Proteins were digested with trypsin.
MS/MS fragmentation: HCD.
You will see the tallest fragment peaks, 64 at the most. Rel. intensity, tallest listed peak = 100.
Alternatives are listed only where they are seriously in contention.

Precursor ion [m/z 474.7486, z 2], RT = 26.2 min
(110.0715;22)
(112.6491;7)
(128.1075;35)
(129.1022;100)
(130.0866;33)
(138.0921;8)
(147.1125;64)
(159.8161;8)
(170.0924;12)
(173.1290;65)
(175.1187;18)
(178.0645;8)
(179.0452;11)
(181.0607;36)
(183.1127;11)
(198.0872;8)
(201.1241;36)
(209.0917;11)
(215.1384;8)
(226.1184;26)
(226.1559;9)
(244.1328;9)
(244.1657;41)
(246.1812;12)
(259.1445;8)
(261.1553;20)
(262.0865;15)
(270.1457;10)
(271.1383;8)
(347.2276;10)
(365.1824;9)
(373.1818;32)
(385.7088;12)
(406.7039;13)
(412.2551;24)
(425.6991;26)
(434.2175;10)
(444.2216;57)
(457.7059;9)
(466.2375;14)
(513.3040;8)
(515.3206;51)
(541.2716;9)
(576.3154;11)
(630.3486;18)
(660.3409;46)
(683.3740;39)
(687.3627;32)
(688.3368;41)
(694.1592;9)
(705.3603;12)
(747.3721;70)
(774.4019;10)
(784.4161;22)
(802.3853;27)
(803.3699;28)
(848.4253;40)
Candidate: RTDAPFNK [98%]
Mods: none | Elemental formula: C41H65N13O13 | Share of listed intensity explained: 35% | Backbone bonds with an ion: 5 of 7 | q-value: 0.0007 | Taxon: Candida albicans | Precursor neutral mass: 947.483 Da | Residues whose order the peaks leave open: R1-D3
Peaks accounted for: y1-H2O = 129.1022; y1-NH3 = 130.0866; y1 = 147.1125; y2-NH3 = 244.1328; y2 = 261.1553; b5++ = 271.1383; b3 = 373.1818; b4 = 444.2216; precursor-NH3++ = 466.2375; b5 = 541.2716; y5 = 576.3154; a6 = 660.3409; b6 = 688.3368; b7 = 802.3853